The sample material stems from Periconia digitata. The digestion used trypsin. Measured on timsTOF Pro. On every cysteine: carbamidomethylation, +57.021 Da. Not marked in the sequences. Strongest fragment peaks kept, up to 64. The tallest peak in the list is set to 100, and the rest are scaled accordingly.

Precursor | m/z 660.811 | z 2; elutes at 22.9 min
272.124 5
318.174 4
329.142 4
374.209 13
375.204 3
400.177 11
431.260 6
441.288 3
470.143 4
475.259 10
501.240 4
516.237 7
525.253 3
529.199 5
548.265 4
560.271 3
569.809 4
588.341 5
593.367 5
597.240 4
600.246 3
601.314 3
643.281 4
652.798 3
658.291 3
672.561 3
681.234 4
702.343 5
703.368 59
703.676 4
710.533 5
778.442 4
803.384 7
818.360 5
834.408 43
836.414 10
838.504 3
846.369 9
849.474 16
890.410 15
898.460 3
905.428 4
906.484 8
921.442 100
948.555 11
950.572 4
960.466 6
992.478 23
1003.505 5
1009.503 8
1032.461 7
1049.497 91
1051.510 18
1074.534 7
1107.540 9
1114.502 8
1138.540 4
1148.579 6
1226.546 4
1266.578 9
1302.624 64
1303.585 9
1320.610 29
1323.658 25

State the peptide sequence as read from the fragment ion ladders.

For precursor m/z 660.811 and charge 2+: neutral mass 1319.607 Da.

y ladder as read from the C-terminus, with water plus a proton (19.018) as the base:
y? 374.209: +355.191 = residues left unassigned
y? 475.259: +101.050 = T
y? 588.341: +113.082 = L/I
y? 703.368: +115.027 = D
y? 834.408: +131.040 = M
y? 921.442: +87.034 = S
y? 992.478: +71.036 = A
y? 1049.497: +57.019 = G
y? 1148.579: +99.082 = V
Remainder from the last y ion to MH+: 172.04 = a gap that may be D + G (this step gives no order)

b-ion series, N-terminus onward, starting at 1.007 (a proton):
b? 272.124: +271.117 = a gap that may be D + R (this step gives no order)
b? 329.142: +57.018 = G
b? 400.177: +71.035 = A
b? 846.369: +446.192 = residues left unassigned

Together the steps give <172.04>VGASMDLT<355.191>, with each open stretch written as its mass. Read L as L or I.

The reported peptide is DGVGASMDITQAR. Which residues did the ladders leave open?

172.04: DG, 172.048 by calculation
355.191: QAR, 355.197 by calculation
Total: 1319.614 Da calculated, 1319.607 Da from the precursor.

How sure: confident
What each peak is: 374.209: y3; 475.259: y4; 588.341: y5; 703.368: y6; 834.408: y7; 921.442: y8; 992.478: y9; 1049.497: y10; 525.253: y10(2+); 1148.579: y11; 272.124: b3; 329.142: b4; 400.177: b5; 846.369: b9; 1032.461: y10-17; 600.246: b7-18; 818.360: a9; 1320.610: prec